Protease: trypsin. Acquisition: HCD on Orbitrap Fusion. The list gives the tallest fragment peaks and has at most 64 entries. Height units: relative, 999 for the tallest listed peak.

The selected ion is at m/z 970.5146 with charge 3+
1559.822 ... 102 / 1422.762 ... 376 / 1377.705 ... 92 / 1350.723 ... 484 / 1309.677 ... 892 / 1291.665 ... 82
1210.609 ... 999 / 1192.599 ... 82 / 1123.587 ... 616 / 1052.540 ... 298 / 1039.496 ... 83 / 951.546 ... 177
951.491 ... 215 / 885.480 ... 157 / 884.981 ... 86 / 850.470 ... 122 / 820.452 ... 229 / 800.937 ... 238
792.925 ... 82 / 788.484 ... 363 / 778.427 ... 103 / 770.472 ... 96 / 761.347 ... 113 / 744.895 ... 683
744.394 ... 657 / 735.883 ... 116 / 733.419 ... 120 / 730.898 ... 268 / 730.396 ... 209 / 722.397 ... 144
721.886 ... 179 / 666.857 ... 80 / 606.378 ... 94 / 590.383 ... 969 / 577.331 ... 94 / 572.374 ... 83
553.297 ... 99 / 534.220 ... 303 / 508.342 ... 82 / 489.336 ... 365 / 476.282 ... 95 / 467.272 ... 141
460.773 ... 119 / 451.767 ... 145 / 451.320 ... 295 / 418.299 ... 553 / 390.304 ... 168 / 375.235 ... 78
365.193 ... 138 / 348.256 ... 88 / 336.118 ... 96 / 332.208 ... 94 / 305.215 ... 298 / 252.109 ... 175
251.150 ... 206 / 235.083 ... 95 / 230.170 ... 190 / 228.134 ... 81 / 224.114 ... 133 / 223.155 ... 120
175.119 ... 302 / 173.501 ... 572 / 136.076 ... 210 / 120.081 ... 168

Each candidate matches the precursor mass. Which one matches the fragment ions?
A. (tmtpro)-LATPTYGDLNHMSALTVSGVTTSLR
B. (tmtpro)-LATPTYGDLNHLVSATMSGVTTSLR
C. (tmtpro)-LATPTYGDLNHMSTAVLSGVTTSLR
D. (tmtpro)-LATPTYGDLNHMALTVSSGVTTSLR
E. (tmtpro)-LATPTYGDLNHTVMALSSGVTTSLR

It is B, (tmtpro)-LATPTYGDLNHLVSATMSGVTTSLR. Matched ions (b and y): 17 for A, 22 for B, 18 for C, 17 for D and 17 for E.

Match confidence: confident
What each peak is:
mz,ion
1210.609,y12
590.383,b3
1309.677,y13
744.895,b11^2 13C
744.394,b11^2
1123.587,b8
418.299,b1
1350.723,b10
1422.762,y14
489.336,b2
788.484,b5
534.220,int(PTYGD)
175.119,y1
305.215,cleaved tag
1052.540,y10
800.937,b12^2
820.452,y8
951.491,y9
136.076,imm Y
251.150,int(HL)
951.546,b6
252.109,int(NH)
390.304,a1
885.480,b14-17^2
365.193,int(LNH)
224.114,int(NH-28)
850.470,b13^2
733.419,y7
223.155,int(HL-28)
735.883,b11-17^2
1559.822,y15
336.118,int(YGD)
770.472,b5-18
476.282,y4
577.331,y5
884.981,b14-18^2
572.374,b3-18
1291.665,y13-18
1192.599,y12-18
228.134,int(LN)
375.235,y3